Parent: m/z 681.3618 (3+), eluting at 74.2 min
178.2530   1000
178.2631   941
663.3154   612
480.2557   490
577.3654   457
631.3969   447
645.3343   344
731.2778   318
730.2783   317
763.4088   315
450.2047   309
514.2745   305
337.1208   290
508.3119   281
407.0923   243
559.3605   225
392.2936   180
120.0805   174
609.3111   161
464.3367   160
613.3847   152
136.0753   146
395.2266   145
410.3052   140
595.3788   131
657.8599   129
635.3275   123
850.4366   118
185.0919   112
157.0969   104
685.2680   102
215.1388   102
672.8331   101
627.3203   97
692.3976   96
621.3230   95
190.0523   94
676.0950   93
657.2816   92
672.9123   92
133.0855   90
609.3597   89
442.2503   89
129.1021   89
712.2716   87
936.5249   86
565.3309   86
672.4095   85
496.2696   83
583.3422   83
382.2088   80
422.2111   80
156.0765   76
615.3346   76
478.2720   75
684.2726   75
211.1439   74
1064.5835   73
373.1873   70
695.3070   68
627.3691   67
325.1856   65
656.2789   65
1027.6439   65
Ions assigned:
* 156.0765 = y1
* 480.2557 = y4
* 763.4088 = y7
* 382.2088 = y7(2+)
* 850.4366 = y8
* 627.3203 = y11(2+)
* 185.0919 = b2
* 395.2266 = b4
* 508.3119 = b5
* 692.3976 = b7
* 936.5249 = b9
* 1064.5835 = b10
* 157.0969 = a2
* 120.0805 = immonium F
Best candidate: SPPLLPSPFQQSPSVPLNH
P(correct): 0.99
Lower-ranked matches: nothing close
Elemental formula: C94H144N24O27
Theoretical neutral mass: 2041.0633 Da
Error: +0.1 ppm
Matched intensity: 19%
Backbone bonds with an ion: 11 of 18
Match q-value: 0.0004
Neutral mass: 2041.064 Da

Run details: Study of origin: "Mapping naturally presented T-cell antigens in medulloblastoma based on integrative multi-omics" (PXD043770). Material from Homo sapiens was analysed. Experimental condition: material: brain tumor tissue; clinical group: medulloblastoma; extract: HLA class II immunoprecipitation (Tü39 and L243). No digest: the peptides were measured without adding a protease. Acquisition: HCD on Orbitrap Fusion Lumos.